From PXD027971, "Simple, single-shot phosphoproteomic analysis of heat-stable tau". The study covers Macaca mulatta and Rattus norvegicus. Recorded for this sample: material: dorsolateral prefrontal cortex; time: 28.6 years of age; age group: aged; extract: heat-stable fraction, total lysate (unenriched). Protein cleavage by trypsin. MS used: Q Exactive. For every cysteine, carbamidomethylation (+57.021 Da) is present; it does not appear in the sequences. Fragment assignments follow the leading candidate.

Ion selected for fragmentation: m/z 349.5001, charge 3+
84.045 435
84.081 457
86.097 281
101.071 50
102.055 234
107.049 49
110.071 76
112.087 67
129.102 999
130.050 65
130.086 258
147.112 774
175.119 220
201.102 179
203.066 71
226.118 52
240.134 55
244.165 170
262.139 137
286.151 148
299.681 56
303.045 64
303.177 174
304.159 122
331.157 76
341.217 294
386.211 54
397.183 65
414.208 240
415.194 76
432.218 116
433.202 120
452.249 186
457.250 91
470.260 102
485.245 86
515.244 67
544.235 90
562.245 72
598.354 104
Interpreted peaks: y1 +R (175.119) | y2 +E (304.159) | y3 +E (433.202) | y4 +E (562.245) | b2 +RE (286.151) | b3 +Q (414.208) | b4 +A (485.245) | y3-H2O (415.194) | y4-H2O (544.235) | b3-NH3 (397.183) | a3 (386.211) | a4 (457.250) | imm(E-H2O) (84.045) | imm(Q) (101.071) | imm(E) (102.055) | imm(R-NH3) (112.087)
Match: REQAEEER
Reliability: confident
Monoisotopic mass: 1045.4789 Da; Mass error: -0.4 ppm; Intensity explained: 31%; Backbone bonds with an ion: 6 of 7; Protein's organism: Macaca mulatta; Precursor neutral mass: 1045.478 Da; Stretches of unproven order: R1-E2